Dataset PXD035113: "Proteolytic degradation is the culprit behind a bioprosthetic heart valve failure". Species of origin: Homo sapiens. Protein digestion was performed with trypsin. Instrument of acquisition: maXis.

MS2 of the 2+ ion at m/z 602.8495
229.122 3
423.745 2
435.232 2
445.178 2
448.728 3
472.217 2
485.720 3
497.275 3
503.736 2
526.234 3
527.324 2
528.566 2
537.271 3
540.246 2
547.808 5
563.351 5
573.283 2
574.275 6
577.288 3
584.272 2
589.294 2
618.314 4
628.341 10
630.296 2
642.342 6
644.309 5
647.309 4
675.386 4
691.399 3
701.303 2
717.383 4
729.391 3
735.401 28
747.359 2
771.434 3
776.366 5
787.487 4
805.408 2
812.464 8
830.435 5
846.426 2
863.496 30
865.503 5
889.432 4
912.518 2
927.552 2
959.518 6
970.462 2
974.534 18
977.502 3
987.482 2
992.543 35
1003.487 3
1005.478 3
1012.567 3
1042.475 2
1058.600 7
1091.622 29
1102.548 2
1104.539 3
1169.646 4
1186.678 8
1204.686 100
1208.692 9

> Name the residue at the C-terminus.
K (lysine).

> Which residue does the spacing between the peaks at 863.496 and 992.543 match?
Observed 129.047, residue mass 129.043, matched to glutamate (E).

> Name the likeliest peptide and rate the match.
LVEKGDVAFVK (prob. 99%)

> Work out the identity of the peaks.
ion	m/z
y8-NH3++	423.745
b5	527.324
y5	563.351
b6	642.342
y7-H2O	717.383
y7	735.401
b8	812.464
y8	863.496
b9	959.518
y9-H2O	974.534
y9	992.543
b10	1058.600
y10	1091.622
precursor	1204.686

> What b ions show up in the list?
b5, b6, b8, b9 and b10.

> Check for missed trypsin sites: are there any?
1; cleavage was missed after K4.

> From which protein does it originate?
Serotransferrin (TF, P02787), residues 543 to 553; it is shared, with other genes numbering 1.

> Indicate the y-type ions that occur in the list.
y5, y7, y8, y9 and y10.